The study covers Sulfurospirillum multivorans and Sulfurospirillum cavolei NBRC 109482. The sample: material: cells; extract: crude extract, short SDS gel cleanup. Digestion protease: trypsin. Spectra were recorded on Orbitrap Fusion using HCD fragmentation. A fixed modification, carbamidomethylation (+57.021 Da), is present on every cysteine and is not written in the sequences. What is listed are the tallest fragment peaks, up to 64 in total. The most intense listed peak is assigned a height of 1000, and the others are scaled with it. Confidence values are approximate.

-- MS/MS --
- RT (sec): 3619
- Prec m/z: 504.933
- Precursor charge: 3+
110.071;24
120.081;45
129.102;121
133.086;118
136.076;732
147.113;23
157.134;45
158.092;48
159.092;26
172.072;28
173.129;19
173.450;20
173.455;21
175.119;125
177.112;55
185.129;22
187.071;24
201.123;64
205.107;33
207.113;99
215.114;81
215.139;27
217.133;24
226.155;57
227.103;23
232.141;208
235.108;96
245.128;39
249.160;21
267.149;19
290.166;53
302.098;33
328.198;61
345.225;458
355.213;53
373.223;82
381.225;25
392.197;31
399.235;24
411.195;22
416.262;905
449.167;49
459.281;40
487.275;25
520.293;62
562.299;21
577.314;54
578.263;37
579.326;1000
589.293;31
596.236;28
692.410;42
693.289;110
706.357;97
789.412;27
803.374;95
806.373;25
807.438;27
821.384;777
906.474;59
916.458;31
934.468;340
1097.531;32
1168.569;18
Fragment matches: 175.119 is y1 +R; 232.141 is y2 +G; 345.225 is y3 +L; 416.262 is y4 +A; 579.326 is y5 +Y; 290.166 is y5++; 692.410 is y6 +I; 807.438 is y7 +D; 226.155 is b2 +KP; 373.223 is b3 +F; 520.293 is b4 +F; 577.314 is b5 +G; 706.357 is b6 +E; 821.384 is b7 +D; 411.195 is b7++; 934.468 is b8 +I; 1097.531 is b9 +Y; 1168.569 is b10 +A; 158.092 is y1-NH3; 215.114 is y2-NH3; 328.198 is y3-NH3; 399.235 is y4-NH3; 562.299 is y5-NH3; 355.213 is b3-H2O; 803.374 is b7-H2O; 916.458 is b8-H2O; 906.474 is a8; 157.134 is AL-CO internal; 185.129 is AL internal; 187.071 is GE internal; 207.113 is YA-CO internal; 217.133 is PF-CO internal; 235.108 is YA internal; 245.128 is PF internal; 302.098 is GED internal; 392.197 is PFF internal; 449.167 is FGED internal; 578.263 is PFFGE internal; 693.289 is PFFGED internal; 120.081 is immonium F; 136.076 is immonium Y
Candidates, best first:
#1 KPFFGEDIYALGR | confident, 99%
Mods: none
Elemental formula: C72H105N17O19
Share of listed intensity explained: 88%
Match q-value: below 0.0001
From protein: Phosphomannomutase / phosphoglucomutase (SMUL_2488, A0AA86DYX0)
Protein positions: 118-130
Species: Sulfurospirillum multivorans
Order not fixed by the main ion series: K1-P2